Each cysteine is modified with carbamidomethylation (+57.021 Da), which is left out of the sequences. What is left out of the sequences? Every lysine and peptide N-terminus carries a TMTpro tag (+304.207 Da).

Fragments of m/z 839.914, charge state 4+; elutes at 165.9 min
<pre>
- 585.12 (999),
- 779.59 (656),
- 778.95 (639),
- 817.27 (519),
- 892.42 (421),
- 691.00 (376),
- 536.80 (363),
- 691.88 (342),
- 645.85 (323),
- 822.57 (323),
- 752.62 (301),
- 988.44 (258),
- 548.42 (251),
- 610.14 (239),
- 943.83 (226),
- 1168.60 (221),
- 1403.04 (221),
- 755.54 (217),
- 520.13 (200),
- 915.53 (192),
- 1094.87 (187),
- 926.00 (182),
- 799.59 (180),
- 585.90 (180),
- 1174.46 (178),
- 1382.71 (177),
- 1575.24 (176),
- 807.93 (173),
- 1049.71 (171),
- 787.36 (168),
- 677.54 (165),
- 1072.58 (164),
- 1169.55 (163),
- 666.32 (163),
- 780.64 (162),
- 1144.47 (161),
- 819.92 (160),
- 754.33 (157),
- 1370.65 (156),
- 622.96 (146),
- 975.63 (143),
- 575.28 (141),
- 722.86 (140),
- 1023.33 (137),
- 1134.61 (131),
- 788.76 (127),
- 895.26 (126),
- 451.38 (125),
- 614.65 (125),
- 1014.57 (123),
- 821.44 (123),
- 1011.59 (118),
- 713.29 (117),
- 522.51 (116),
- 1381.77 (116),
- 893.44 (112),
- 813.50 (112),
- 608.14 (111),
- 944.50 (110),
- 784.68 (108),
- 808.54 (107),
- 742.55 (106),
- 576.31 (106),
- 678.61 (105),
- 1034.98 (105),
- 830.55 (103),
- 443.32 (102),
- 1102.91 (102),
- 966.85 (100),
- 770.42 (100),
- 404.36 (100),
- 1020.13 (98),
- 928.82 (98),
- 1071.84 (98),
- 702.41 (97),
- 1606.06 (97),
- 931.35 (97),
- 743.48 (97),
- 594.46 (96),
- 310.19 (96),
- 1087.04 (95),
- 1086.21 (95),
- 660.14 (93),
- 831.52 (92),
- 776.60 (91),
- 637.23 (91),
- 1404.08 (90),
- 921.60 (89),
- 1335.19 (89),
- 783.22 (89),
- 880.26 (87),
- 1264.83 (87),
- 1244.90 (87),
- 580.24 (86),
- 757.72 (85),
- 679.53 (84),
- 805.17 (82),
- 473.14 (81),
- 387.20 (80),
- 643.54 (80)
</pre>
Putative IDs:
  NLQGLLQM(ox)AITAGSEEPDPPPEPMSEER	90%
Calculated mass: 3355.6237 Da
Explained intensity: 18%
Cleavages seen: 8 of 27
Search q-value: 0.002
Protein's organism: Homo sapiens
Order taken from the database: N1-L5, M8-I10, A12-S14, P17-D18, P19-R28
Matched peaks:
585.12 y10(2+)
691.00 y12(2+)
752.62 b11(2+)
943.83 b6
1168.60 y10
1403.04 b10
1169.55 y10 isotope
819.92 y14(2+)
830.55 b5
1071.84 b7
1404.08 b10 isotope
643.54 b3-NH3

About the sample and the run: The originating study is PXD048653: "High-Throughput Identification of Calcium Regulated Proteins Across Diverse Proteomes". organism=Homo sapiens. Recorded for this sample: strain: HEK293T; material: cell lysate, soluble fraction after heating; treatment: thermal gradient 42-62 °C (PISA). Protein digestion was performed with trypsin. Fragmentation was carried out by CID, with Orbitrap Eclipse as the instrument. Fragment tolerance: 0.5 m/z.